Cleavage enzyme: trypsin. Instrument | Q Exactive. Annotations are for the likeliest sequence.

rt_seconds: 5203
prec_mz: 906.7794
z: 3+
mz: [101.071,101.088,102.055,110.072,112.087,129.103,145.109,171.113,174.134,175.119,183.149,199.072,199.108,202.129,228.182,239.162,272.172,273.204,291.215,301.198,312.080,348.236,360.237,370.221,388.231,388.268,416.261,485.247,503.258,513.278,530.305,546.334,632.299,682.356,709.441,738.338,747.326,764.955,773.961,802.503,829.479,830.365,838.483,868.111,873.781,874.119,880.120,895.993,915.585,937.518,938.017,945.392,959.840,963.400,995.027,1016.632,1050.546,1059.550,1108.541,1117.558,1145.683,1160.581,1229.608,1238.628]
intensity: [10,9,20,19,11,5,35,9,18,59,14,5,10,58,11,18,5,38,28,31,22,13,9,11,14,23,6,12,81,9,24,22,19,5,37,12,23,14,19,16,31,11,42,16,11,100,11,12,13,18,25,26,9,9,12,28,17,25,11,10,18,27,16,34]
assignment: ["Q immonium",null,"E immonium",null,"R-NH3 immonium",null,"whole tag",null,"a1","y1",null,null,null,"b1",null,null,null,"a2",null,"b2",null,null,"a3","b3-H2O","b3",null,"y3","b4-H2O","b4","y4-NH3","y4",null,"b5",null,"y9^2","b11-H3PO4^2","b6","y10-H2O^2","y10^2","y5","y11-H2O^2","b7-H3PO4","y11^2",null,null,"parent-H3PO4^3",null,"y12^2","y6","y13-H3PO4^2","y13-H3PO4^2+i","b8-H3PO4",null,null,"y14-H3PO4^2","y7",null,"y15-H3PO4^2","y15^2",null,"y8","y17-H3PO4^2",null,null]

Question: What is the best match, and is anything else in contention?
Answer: [iTRAQ4plex]-GVSDEDT[Phospho]DEEK[iTRAQ4plex]ETLK[iTRAQ4plex]NQLR
Estimated probability: 99%
Other contenders: none found

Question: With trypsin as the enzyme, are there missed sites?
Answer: 2 found, after K11 and K15.

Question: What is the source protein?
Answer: Rab GTPase-activating protein 1 (Rabgap1, A2AWA9), residues 985 to 1003.

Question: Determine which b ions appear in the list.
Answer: b1, b2, b3, b4, b5 and b6.

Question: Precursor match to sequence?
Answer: The error is +1.5 ppm relative to the theoretical m/z of 906.7780.